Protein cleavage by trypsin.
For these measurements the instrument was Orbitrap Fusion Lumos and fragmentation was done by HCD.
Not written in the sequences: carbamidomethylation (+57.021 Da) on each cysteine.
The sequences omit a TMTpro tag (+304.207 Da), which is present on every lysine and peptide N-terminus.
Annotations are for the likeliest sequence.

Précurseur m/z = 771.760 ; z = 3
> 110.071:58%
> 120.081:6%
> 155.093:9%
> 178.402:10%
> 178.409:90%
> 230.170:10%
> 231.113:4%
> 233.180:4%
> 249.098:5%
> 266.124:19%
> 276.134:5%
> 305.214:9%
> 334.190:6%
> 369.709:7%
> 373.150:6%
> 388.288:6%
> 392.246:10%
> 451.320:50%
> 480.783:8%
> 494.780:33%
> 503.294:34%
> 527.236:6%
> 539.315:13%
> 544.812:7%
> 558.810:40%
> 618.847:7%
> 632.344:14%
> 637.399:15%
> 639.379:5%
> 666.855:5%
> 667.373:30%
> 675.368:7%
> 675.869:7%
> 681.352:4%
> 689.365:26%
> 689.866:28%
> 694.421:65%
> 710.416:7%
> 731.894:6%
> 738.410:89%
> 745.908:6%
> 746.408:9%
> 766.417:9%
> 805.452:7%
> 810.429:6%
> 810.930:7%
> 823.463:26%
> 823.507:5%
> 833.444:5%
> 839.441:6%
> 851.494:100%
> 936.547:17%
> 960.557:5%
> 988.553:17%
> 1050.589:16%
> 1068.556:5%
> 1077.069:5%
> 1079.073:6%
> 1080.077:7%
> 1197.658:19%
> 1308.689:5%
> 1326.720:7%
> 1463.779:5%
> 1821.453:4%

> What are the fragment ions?
110.071	Imm-H
120.081	Imm-F
266.124	HQ internal
276.134	FQ internal
305.214	intact tag
373.150	EGW internal
392.246	b1
451.320	y1
494.780	b6 2+
527.236	HQFN internal
539.315	b2
558.810	b7 2+
632.344	b8 2+
637.399	y2
639.379	a3
667.373	b3
689.365	b9 2+
689.866	b9 2+ iso1
694.421	y3
710.416	a4
731.894	y9 2+
738.410	b4
745.908	b10 2+
746.408	b10 2+ iso1
805.452	y4-H2O
810.429	b11 2+
810.930	b11 2+ iso1
823.463	y4
851.494	b5
936.547	y5
960.557	a6
988.553	b6
1050.589	y6
1197.658	y7
1308.689	y8-NH3

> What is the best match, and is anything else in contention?
SFQAIHQFNLEGWK, probability 99%

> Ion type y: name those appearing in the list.
y1, y2, y3, y4, y5, y6, y7 and y9.

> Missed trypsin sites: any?
No missed cleavages.